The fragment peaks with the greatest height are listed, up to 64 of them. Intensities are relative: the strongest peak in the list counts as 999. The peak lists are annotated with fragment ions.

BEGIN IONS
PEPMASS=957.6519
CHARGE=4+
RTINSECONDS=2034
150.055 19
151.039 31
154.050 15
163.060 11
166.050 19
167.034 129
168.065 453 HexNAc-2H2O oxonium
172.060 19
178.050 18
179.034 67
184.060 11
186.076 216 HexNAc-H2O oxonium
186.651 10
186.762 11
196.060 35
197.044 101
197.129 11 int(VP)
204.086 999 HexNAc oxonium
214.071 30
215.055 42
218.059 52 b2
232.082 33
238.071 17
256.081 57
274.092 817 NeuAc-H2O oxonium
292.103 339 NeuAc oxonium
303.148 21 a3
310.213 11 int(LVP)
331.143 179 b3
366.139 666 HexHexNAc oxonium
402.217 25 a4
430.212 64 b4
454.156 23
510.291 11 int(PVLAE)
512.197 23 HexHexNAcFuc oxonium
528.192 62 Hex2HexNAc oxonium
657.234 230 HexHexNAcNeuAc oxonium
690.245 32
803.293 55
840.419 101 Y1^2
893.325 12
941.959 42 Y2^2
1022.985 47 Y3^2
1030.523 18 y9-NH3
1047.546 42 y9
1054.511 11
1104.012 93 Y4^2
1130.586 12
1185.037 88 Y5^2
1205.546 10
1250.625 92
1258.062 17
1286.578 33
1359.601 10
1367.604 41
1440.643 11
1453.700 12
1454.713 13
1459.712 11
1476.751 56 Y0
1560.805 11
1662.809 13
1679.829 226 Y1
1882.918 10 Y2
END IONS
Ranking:
#1 C(+57.02)GLVPVLAENYN(+2350.83)K, 0.90
Modifications: carbamidomethylation on C1 and an N-glycan of composition HexNAc4Hex5Fuc1NeuAc2 on N12 | Molecular formula: C155H251N23O85S | Calculated mass: 3826.5746 Da | Precursor error: +1.0 ppm | Bonds covered: 3 of 12 | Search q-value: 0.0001

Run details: Digestion enzyme: trypsin. Dissociation method: HCD.